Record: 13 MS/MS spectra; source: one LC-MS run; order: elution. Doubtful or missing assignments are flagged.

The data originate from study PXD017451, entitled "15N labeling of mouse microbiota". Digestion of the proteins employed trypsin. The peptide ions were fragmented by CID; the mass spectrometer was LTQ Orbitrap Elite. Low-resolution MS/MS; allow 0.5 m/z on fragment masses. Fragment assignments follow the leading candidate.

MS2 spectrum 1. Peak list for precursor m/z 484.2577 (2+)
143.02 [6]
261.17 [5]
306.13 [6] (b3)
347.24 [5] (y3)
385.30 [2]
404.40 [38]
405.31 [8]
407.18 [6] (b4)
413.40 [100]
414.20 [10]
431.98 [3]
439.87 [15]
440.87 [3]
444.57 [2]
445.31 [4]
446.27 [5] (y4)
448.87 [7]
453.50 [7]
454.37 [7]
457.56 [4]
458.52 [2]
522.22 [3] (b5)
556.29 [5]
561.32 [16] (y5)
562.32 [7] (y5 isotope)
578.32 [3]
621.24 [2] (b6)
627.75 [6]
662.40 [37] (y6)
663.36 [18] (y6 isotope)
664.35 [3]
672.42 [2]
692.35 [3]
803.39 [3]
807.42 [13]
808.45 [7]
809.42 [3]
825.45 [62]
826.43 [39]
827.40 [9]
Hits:
- FTGTDVTVK	60%
- something unlisted	40%

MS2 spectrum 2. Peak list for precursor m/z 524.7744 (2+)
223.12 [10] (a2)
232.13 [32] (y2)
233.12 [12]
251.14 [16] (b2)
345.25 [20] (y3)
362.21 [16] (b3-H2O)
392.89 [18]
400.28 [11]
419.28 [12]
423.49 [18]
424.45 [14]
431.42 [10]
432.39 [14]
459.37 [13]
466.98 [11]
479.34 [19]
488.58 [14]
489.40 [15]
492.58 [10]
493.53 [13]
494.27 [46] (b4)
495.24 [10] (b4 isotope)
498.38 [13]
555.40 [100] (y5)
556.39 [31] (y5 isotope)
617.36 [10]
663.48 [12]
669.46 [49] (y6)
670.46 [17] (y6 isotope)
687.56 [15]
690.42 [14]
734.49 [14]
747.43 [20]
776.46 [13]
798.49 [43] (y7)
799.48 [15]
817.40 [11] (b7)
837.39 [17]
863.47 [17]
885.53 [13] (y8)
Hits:
- YSENPIIGR	95%
PTMs: none; Precursor mass error: -0.6 ppm

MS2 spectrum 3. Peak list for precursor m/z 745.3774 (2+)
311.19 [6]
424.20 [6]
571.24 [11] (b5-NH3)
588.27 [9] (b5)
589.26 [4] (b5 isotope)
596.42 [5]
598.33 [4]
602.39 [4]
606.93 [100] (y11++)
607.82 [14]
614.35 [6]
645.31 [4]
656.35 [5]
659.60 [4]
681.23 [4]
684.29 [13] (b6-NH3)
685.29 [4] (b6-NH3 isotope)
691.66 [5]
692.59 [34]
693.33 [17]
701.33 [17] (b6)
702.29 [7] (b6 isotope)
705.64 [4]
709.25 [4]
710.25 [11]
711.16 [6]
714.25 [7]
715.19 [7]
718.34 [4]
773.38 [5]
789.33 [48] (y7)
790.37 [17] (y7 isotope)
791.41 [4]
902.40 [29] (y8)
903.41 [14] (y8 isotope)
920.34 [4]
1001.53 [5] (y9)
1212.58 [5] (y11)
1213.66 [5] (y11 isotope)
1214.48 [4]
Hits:
- YNPNVLPVQC(cam)TGK	90%
PTMs: carbamidomethylation on C10; Precursor mass error: +0.5 ppm

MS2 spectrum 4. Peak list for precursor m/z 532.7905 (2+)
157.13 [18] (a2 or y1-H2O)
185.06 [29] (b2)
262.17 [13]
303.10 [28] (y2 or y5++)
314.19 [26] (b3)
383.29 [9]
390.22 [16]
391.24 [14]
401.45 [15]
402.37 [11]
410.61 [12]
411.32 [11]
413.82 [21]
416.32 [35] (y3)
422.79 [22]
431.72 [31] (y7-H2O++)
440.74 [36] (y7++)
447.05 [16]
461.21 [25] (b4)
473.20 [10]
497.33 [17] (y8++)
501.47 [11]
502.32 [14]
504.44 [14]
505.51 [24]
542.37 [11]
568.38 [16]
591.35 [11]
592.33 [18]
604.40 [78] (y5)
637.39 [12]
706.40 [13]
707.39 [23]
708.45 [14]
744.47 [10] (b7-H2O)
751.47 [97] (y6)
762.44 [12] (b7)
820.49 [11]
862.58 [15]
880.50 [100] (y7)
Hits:
- AIEFSTLQR	95%
PTMs: none; Precursor mass error: +0.2 ppm

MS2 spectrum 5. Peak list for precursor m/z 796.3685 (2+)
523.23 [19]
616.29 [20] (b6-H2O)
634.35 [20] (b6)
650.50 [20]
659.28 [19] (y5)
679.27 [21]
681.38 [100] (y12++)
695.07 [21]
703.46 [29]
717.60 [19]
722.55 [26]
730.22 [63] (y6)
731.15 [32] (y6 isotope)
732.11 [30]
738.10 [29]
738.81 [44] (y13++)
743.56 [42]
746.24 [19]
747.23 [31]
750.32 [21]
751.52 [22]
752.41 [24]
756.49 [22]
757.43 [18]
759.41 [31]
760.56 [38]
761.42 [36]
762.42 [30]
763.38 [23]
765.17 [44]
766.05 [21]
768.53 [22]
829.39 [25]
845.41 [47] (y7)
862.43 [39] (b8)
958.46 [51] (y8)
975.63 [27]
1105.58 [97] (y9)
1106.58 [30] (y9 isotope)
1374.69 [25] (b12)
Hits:
- DDAGKFLDAYYDAK	99%
PTMs: none; Precursor mass error: +1.4 ppm

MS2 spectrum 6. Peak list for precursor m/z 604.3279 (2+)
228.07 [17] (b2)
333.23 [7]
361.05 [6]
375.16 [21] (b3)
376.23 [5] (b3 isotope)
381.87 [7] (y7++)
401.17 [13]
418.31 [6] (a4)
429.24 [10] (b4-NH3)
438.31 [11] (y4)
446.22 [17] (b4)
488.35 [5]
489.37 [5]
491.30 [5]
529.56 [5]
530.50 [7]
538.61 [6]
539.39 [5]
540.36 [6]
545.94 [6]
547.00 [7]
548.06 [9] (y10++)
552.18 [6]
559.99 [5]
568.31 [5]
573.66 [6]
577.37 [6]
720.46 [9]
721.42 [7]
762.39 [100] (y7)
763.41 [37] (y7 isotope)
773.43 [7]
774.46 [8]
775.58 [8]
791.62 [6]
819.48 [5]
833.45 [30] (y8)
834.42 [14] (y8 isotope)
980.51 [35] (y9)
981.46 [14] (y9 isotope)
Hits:
- LNFAPQVSFGK	95%
PTMs: none; Precursor mass error: +1.3 ppm

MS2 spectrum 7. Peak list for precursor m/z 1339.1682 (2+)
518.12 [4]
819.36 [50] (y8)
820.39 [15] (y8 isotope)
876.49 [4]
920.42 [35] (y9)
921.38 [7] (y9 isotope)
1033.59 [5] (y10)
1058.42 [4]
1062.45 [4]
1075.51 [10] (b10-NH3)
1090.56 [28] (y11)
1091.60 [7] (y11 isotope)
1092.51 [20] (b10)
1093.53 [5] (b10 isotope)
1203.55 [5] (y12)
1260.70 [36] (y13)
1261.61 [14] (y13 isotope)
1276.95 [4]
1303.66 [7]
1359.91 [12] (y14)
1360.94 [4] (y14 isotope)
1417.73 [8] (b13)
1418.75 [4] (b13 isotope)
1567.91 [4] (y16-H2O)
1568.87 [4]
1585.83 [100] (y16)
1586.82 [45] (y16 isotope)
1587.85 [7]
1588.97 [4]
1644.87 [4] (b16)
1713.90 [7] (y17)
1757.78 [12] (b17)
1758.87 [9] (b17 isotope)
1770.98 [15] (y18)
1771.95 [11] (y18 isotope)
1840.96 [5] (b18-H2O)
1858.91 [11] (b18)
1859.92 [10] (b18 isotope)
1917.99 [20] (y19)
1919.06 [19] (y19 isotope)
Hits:
- IC(cam)SDNAVFGQPEVGLGITPGFGGTQR	90%
PTMs: carbamidomethylation on C2; Precursor mass error: +9.4 ppm

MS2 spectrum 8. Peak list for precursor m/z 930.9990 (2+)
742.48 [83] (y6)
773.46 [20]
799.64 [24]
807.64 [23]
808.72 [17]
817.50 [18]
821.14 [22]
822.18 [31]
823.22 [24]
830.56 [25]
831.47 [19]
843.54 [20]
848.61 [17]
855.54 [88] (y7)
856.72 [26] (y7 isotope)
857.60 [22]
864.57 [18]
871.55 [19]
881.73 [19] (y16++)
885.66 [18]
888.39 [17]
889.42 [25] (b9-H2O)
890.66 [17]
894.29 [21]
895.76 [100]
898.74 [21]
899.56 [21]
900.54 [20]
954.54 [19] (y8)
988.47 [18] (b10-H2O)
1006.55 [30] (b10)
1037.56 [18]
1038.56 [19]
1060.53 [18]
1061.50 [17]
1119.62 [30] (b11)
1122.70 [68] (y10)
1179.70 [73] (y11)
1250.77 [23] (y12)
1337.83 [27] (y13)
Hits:
- VYNFSAGPAVLPEEVLR	99%
PTMs: none; Precursor mass error: +2.8 ppm

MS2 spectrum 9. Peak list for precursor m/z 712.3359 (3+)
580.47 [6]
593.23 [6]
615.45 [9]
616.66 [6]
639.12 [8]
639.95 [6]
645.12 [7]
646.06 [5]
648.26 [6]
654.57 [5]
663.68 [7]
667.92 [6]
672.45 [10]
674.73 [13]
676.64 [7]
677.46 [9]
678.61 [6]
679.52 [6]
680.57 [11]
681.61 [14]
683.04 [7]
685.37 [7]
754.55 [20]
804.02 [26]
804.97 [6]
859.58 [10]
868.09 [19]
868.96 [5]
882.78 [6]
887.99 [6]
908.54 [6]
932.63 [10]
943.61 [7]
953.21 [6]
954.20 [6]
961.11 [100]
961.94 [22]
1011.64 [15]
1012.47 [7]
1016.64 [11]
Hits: not identified

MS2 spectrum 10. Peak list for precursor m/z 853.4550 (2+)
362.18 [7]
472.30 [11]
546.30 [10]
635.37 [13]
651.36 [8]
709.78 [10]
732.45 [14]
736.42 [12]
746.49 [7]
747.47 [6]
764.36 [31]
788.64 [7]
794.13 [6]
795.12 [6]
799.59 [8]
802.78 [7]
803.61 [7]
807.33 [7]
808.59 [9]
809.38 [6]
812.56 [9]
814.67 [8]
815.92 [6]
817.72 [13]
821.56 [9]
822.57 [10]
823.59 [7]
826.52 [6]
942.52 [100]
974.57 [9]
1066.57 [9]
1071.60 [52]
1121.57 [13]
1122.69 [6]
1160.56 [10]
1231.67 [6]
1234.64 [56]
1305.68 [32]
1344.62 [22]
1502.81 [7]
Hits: no confident match

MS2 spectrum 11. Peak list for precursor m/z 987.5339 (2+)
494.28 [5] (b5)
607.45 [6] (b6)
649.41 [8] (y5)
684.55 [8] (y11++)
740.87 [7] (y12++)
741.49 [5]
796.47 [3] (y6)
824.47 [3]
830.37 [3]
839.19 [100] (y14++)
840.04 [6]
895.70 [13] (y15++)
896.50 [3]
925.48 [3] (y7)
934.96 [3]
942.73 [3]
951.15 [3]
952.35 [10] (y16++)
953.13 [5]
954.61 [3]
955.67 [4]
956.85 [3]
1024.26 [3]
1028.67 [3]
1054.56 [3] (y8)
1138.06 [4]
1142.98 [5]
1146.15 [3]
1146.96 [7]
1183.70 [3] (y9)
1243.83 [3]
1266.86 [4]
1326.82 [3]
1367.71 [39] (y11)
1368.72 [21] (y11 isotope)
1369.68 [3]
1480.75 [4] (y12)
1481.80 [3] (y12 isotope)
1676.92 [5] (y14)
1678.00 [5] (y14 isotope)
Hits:
- ALIPVLPSEEEFPYTIR	99%
PTMs: none; Precursor mass error: +1.1 ppm

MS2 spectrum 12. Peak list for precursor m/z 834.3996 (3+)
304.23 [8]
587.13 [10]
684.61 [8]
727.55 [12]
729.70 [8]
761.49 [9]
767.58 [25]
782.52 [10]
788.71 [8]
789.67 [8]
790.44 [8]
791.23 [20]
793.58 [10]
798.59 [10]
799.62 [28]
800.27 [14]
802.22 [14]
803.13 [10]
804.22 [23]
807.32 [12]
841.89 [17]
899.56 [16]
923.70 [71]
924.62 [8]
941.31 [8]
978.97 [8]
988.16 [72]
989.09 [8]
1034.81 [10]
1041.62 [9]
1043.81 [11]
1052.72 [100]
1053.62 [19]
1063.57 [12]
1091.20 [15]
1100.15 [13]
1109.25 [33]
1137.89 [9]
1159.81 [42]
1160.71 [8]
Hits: unassigned

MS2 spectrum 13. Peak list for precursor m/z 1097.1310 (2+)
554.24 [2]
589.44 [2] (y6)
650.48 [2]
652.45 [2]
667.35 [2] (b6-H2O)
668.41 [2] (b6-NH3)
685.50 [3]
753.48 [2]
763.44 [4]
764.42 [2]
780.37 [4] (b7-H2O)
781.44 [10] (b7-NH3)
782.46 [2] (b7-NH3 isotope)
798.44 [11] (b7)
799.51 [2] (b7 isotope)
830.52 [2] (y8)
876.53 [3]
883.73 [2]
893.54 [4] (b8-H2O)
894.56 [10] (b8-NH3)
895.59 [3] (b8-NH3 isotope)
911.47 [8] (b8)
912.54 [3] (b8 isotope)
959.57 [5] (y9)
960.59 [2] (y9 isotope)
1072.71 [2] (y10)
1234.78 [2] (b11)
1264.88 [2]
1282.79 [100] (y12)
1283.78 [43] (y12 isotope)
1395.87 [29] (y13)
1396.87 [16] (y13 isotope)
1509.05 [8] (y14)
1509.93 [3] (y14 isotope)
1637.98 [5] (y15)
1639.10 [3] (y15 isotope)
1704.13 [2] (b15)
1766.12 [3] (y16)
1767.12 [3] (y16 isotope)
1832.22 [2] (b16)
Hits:
- ISNIQEILPLLEQIVQSGAK	99%
PTMs: none; Precursor mass error: +2.6 ppm